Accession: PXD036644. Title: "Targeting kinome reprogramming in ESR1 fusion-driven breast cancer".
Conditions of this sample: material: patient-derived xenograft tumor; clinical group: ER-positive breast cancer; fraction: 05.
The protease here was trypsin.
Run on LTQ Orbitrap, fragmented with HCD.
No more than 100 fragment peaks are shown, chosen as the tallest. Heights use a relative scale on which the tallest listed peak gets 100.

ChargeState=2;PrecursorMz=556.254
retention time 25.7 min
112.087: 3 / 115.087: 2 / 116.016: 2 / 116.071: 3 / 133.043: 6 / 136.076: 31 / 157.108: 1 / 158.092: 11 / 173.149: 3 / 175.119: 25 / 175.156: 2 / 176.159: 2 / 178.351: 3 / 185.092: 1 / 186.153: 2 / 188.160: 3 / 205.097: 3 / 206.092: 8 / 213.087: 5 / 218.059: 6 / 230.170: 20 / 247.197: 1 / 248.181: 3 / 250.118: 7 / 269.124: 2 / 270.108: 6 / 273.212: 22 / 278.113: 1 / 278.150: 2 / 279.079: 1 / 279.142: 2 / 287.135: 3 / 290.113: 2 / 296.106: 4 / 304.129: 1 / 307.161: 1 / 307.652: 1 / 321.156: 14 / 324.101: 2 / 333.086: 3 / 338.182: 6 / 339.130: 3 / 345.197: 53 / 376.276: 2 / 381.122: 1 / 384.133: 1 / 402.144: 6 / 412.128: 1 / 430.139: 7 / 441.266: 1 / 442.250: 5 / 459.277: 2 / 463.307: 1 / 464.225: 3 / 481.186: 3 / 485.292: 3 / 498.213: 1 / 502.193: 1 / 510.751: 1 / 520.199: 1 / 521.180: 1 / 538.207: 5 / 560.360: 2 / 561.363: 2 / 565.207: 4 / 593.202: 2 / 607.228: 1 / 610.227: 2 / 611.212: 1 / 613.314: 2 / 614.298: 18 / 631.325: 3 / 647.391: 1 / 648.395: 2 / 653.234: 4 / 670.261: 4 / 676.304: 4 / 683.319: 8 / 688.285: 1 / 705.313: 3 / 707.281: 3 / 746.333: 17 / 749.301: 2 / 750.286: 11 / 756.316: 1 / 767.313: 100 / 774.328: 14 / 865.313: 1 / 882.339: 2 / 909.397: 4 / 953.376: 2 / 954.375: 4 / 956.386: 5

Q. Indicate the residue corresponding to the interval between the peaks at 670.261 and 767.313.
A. Difference 97.052, in line with proline (P) (residue mass 97.053).

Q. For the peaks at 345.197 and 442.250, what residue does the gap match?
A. That is a gap of 97.053, so it matches proline (P) (residue mass 97.053).

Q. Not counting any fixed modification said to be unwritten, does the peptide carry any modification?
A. Yes, it has a TMT 6/10/11-plex tag on the N-terminus and carbamidomethylation on C5.

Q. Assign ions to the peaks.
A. 112.087 is imm(R-NH3) | 133.043 is imm(C(cam)) | 136.076 is imm(Y) | 157.108 is y1-H2O | 158.092 is y1-NH3 | 175.119 is y1 | 185.092 is internal PD-CO | 213.087 is internal PD | 218.059 is internal GC(cam) | 230.170 is tag ion | 270.108 is internal PDG | 296.106 is internal C(cam)Y-CO | 321.156 is y2-NH3 | 324.101 is internal C(cam)Y | 333.086 is internal DGC(cam) | 338.182 is y2 | 345.197 is b1 | 381.122 is internal GC(cam)Y | 430.139 is internal PDGC(cam) | 442.250 is b2 | 481.186 is y3-NH3 | 498.213 is y3 | 538.207 is y4-NH3 | 593.202 is internal PDGC(cam)Y | 614.298 is b4 | 653.234 is y5-NH3 | 670.261 is y5 | 746.333 is a5 | 749.301 is y6-H2O | 750.286 is y6-NH3 | 756.316 is b5-H2O | 767.313 is y6 | 774.328 is b5

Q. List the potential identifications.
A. (tmt)-DPDGC(cam)YR
Probability: 0.98
Runners-up: none

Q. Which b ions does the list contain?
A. b1, b2, b4 and b5.

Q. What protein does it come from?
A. Cytochrome c oxidase assembly factor 7 (COA7, Q96BR5, Homo sapiens), residues 33 to 39.

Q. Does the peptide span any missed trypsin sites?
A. It has none.

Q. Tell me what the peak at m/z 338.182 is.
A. At m/z 338.182: y2, corresponding to the last 2 residues (YR), charge 1+.